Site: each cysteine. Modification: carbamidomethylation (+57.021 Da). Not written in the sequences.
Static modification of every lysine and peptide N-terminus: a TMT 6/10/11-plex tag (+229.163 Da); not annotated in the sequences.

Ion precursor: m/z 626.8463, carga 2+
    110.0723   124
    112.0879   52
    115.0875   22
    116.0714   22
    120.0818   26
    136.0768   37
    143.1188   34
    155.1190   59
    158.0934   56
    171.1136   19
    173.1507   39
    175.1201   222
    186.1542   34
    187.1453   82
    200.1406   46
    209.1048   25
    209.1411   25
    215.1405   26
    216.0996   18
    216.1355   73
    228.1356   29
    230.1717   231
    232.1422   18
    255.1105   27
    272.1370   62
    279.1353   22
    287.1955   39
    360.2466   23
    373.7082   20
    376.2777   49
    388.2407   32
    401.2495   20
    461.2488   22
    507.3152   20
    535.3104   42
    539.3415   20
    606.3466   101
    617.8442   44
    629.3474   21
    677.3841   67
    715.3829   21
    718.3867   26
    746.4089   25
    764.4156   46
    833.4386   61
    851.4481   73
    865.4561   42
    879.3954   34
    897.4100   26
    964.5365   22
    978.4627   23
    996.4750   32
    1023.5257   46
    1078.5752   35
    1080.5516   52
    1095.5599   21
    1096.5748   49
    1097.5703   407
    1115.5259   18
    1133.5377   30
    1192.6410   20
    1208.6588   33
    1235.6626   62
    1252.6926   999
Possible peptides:
1. GTFAASSLNR (near certain, 99%)
Elemental formula: C51[13C]4H90N15[15N]O17; Calculated monoisotopic mass: 1251.6774 Da; Error: +0.5 ppm; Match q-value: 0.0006; Source protein: fumarylacetoacetase (fahA, Q0K0L9); Location: 64-73; Taxon: Cupriavidus necator
Peak assignments:
imm. R-NH3: 112.0879
imm. F: 120.0818
y1-NH3: 158.0934
y1: 175.1201
whole tag: 230.1717
y2-NH3: 272.1370
b1: 287.1955
a2: 360.2466
b2: 388.2407
a3: 507.3152
b3: 535.3104
b4: 606.3466
prec-H2O++: 617.8442
b5: 677.3841
y7: 718.3867
b6-H2O: 746.4089
b6: 764.4156
b7-H2O: 833.4386
b7: 851.4481
y8: 865.4561
b8: 964.5365
b9: 1078.5752
prec: 1252.6926

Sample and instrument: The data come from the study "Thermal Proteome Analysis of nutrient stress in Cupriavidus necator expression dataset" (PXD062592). Material from Cupriavidus necator H16 was analysed. Cells lysed in urea or heated over a 30–100 °C gradient then lysed; tryptic digestion, TMT-10plex labelling for thermal profiling; nano-LC C18, 300 min gradient; Q Exactive positive mode, top-12 DDA HCD; MaxQuant search. Recorded for this sample: strain: H16; material: cells. Enzyme used for proteolysis: trypsin. MS instrument: Q Exactive. Fragments with a clear isotope pattern were recalculated as singly charged ions.